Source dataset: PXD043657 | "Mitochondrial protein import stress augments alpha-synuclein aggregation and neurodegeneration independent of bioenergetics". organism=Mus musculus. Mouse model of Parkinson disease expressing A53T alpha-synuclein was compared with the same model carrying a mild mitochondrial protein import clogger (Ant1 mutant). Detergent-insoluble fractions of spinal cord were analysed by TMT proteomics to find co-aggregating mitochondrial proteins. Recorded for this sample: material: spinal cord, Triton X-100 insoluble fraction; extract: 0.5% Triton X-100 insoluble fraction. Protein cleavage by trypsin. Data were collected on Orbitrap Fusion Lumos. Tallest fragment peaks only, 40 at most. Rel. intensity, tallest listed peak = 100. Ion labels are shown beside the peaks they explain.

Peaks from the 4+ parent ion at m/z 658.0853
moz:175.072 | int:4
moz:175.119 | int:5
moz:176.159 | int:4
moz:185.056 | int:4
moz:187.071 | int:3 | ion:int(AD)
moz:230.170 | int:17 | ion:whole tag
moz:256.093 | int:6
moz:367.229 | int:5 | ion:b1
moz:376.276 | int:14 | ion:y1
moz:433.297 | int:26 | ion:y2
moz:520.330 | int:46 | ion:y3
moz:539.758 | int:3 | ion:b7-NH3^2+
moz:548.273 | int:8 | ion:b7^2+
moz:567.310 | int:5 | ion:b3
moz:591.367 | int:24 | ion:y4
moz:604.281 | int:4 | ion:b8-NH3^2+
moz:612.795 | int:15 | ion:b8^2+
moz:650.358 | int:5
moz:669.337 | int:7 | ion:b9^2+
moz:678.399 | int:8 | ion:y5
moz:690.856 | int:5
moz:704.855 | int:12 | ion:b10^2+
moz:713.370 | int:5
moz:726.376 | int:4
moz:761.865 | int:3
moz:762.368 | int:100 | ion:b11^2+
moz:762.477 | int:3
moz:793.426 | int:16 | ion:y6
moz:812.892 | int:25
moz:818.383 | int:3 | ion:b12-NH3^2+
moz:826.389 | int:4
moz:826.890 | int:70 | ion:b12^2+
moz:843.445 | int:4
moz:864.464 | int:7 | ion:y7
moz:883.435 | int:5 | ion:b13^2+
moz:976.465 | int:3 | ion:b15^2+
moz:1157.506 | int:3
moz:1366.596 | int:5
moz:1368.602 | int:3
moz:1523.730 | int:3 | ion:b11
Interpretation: (+229.16)-HAEQERDELADEIAN(+0.98)SASGK(+229.16) (99%)
PTMs: a TMT 6/10/11-plex tag on the N-terminus, deamidation on N15 and a TMT 6/10/11-plex tag on K20; Molecular formula: C103[13C]8H179N29[15N]2O42; Calculated monoisotopic mass: 2628.3033 Da; Cleavages seen: 15 of 19; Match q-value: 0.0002; Protein: Myosin-10 (Myh10, Q61879); Protein's organism: Mus musculus; Neutral mass: 2628.312 Da